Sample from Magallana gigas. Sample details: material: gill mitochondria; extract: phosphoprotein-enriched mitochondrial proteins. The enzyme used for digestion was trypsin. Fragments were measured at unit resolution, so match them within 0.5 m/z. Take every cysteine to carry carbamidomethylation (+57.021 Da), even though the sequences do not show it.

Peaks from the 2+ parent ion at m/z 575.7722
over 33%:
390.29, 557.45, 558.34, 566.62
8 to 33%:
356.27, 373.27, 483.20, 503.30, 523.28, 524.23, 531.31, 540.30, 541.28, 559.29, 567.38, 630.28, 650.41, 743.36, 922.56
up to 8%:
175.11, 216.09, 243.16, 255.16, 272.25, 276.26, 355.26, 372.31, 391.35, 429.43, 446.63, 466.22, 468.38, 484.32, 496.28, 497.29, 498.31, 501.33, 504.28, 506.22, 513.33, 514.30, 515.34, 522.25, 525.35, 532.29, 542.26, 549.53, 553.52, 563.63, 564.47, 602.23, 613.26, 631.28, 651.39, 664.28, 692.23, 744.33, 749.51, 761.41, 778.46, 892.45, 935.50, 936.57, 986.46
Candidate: EENQFLNEK (0.99)
Molecular formula: C49H75N13O19 | Precursor error: -0.3 ppm | Intensity explained: 42% | Cleavages seen: 6 of 8 | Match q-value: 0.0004 | Measured neutral mass: 1149.530 Da
Assignments: 276.26: y2+; 390.29: y3+; 503.30: y4+; 650.41: y5+; 778.46: y6+; 892.45: y7+; 501.33: b4+; 372.31: y3-H2O+; 355.26: b3-H2O+; 356.27: b3-NH3+; 483.20: b4-H2O+; 630.28: b5-H2O+; 743.36: b6-H2O+; 986.46: b8-H2O+; 373.27: b3+ or y3-NH3+; 566.62: parent-H2O++; 391.35: y3+ M+1; 504.28: y4+ M+1; 651.39: y5+ M+1